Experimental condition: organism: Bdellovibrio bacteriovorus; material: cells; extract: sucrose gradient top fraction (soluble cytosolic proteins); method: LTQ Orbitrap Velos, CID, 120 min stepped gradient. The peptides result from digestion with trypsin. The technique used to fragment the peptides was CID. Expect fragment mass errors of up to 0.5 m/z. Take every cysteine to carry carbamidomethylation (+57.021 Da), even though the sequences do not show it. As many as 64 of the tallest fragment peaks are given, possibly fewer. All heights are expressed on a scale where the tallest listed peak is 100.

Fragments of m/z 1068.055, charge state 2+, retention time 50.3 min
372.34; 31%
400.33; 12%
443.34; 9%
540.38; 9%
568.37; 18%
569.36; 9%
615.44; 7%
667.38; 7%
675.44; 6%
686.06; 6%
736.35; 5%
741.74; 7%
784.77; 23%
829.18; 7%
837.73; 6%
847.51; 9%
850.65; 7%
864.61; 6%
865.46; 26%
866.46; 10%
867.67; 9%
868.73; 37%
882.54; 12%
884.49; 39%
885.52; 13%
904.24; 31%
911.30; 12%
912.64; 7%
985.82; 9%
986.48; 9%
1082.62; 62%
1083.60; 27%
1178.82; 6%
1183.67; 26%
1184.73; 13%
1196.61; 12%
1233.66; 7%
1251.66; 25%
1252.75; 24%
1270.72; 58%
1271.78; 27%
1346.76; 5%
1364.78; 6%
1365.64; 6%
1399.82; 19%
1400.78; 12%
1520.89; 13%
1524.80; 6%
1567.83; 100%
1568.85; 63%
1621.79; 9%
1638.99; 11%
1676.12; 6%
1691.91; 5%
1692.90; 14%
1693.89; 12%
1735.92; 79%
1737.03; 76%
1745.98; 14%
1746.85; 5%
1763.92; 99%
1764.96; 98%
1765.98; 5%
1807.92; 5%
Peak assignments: 372.34 y3 +PQK, 443.34 y4 +A, 615.44 y6 +TA, 884.49 y9 +PTA, 1082.62 y11 +PT, 1183.67 y12 +T, 1270.72 y13 +S, 1399.82 y14 +E, 1567.83 y16 +PA, 784.77 y16^2+, 1638.99 y17 +A, 1735.92 y18 +P, 868.73 y18^2+, 904.24 y19^2+ +A, 400.33 b4, 568.37 b6 +PA, 736.35 b8 +PA, 865.46 b9 +E, 1251.66 b13, 1520.89 b16 +PTA, 1621.79 b17 +T, 1692.90 b18 +A, 1763.92 b19 +A, 882.54 b19^2+, 847.51 b9-H2O, 1233.66 b13-H2O, 1745.98 b19-H2O, 540.38 a6, 569.36 b6 isotope, 885.52 y9 isotope, 1083.60 y11 isotope, 1184.73 y12 isotope, 1252.75 b13 isotope, 1271.78 y13 isotope, 1400.78 y14 isotope, 1568.85 y16 isotope, 1693.89 b18 isotope, 1737.03 y18 isotope, 1764.96 b19 isotope
ID: KAEAPAPAESTPTPTATAAPQK
Assignment confidence: very strong, 99%
PTMs: none | Molecular formula: C92H151N25O33 | Calculated monoisotopic mass: 2134.0906 Da | Protein: Superoxide dismutase [Cu-Zn] (sodC, Q6MR06) | Residues: 23-44 | Protein's organism: Bdellovibrio bacteriovorus | Residues the ladder does not order: K1-E3, P7-A8, P12-T13, P14-A16, P20-K22